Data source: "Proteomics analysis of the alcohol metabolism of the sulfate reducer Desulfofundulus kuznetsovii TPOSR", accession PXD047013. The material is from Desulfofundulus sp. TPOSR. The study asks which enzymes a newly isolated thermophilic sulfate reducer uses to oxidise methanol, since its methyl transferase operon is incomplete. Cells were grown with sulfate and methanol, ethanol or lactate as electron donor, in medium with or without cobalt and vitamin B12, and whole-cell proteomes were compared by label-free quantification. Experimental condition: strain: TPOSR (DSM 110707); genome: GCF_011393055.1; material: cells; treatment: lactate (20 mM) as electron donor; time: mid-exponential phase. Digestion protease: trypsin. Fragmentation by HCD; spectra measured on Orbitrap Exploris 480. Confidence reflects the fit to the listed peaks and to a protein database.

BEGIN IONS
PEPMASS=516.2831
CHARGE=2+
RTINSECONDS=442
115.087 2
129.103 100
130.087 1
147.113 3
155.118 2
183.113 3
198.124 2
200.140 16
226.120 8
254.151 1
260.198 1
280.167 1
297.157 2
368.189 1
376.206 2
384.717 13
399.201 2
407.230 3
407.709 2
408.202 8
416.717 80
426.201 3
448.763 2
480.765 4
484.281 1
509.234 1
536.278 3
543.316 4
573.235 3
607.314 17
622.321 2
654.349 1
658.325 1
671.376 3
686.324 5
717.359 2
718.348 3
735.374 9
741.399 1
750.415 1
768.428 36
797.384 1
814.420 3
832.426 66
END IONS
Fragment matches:
* 129.10 = y1-H2O
* 130.09 = y1-NH3
* 147.11 = y1
* 183.11 = b2-NH3
* 198.12 = PQ-CO internal
* 200.14 = b2
* 226.12 = PQ internal
* 260.20 = y2
* 280.17 = b3-NH3
* 297.16 = PQA internal
* 368.19 = y6++
* 384.72 = y7-CH4SO++
* 407.23 = y3
* 407.71 = y7-H2O++
* 408.20 = y7-NH3++
* 416.72 = y7++
* 426.20 = PQAE internal
* 448.76 = y8-CH4SO++
* 480.77 = y8++
* 484.28 = parent-CH4SO++
* 536.28 = y4
* 543.32 = y5-CH4SO
* 573.24 = PQAEM(ox) internal
* 607.31 = y5
* 671.38 = y6-CH4SO
* 686.32 = PQAEM(ox)L internal
* 717.36 = y6-H2O
* 718.35 = y6-NH3
* 735.37 = y6
* 768.43 = y7-CH4SO
* 814.42 = y7-H2O
* 832.43 = y7
Proposed peptide: AKPQAEM(ox)LK
Certainty: 99%
Runners-up: nothing close
Modified residues: oxidation on M7
Elemental formula: C44H78N12O14S
Calculated mass: 1030.5481 Da
Precursor mass error: +3.4 ppm
Bond coverage: 8 of 8
Protein match: DUF1634 domain-containing protein (SAMN02745219_00281, A0A1M6B2Y6)
Precursor neutral mass: 1030.552 Da